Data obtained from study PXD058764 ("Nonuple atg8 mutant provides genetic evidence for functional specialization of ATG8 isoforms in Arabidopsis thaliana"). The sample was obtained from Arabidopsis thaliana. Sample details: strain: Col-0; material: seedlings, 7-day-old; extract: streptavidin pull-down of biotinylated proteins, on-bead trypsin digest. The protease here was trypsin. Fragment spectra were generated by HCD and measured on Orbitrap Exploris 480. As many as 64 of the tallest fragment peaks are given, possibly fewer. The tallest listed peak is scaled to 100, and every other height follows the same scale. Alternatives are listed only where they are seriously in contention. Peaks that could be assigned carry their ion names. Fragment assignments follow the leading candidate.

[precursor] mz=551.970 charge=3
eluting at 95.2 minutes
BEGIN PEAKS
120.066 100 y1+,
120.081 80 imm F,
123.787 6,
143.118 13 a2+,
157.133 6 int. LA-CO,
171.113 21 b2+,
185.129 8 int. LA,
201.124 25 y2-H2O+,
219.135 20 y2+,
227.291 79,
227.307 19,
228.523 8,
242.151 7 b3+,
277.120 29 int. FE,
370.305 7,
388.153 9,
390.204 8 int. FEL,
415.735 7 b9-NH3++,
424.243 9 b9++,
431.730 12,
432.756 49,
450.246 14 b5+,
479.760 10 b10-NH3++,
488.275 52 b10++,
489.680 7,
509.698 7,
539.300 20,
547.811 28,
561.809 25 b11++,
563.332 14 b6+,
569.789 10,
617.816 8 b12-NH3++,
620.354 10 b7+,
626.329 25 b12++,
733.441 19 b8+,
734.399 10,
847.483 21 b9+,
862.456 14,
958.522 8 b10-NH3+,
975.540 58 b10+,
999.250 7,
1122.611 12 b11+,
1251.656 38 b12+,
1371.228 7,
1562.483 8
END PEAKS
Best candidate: LGAAHLGLNQFELAVT
Match probability: 0.99
Molecular formula: C75H120N20O22
Theoretical neutral mass: 1652.8886 Da
Share of listed intensity explained: 68%
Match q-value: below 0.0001
Peptide ends: one end was not made by the enzyme